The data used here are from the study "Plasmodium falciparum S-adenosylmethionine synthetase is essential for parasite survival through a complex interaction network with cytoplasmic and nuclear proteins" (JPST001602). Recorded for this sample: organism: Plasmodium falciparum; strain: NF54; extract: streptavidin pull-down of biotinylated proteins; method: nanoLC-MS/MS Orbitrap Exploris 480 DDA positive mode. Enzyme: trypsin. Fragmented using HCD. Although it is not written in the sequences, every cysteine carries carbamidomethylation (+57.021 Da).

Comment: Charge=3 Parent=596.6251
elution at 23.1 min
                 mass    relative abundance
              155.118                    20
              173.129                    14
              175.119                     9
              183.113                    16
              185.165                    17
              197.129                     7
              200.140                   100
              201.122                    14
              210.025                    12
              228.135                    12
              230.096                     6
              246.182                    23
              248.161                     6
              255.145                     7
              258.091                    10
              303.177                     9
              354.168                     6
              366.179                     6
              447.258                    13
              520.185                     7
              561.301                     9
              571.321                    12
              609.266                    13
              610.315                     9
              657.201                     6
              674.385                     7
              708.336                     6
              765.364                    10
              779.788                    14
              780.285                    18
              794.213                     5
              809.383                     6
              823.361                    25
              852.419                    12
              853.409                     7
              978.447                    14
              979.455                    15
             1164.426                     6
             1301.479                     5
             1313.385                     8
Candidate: DIHDQVDINQYAQTK, probability 99%
Modifications: none; Molecular formula: C76H118N22O28; Monoisotopic mass: 1786.8486 Da; Error: +2.7 ppm; Explained intensity: 20%; Backbone bonds with an ion: 8 of 14; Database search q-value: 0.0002; Observed mass: 1786.853 Da
What each peak is: 201.122 a2; 248.161 y2; 366.179 b3; 447.258 y4; 609.266 b5; 610.315 y5; 708.336 b6; 823.361 b7; 852.419 y7